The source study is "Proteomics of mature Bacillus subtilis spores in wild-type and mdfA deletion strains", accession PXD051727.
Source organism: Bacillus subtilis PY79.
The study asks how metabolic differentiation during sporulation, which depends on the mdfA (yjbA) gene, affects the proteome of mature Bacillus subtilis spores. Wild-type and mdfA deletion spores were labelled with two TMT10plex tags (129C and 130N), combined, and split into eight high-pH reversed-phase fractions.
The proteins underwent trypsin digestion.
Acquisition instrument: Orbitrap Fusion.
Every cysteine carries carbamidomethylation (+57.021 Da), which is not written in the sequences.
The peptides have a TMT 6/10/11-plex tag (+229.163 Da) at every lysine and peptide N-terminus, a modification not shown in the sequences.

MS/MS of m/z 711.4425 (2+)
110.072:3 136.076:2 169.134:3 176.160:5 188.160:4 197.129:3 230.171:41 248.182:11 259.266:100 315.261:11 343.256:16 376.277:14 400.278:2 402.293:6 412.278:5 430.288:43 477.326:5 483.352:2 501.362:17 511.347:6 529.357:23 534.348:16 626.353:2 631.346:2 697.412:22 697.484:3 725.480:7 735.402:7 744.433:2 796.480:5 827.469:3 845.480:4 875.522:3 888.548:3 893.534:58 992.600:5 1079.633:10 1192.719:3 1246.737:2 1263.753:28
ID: LSVPVYGTK - very high
Modifications: only the fixed ones | Molecular formula: C61[13C]8H114N12[15N]2O17 | Mass error: +0.6 ppm | Cleavages seen: 8 of 8 | From protein: Ribonuclease J2 (rnjB, O31760) | Location: 90-98 | Taxon: Bacillus subtilis
Fragment ions:
- y6, 893.534
- b2, 430.288
- whole tag, 230.171
- b3, 529.357
- y4, 697.412
- a3, 501.362
- b1, 343.256
- y3, 534.348
- y1, 376.277
- a1, 315.261
- y8, 1079.633
- b5, 725.480
- b3-H2O, 511.347
- a2, 402.293
- y2, 477.326
- y5, 796.480
- b2-H2O, 412.278
- y7, 992.600
- int VP, 197.129
- y6-H2O, 875.522
- a5, 697.484
- int VP-CO, 169.134
- b6, 888.548
- Y immonium, 136.076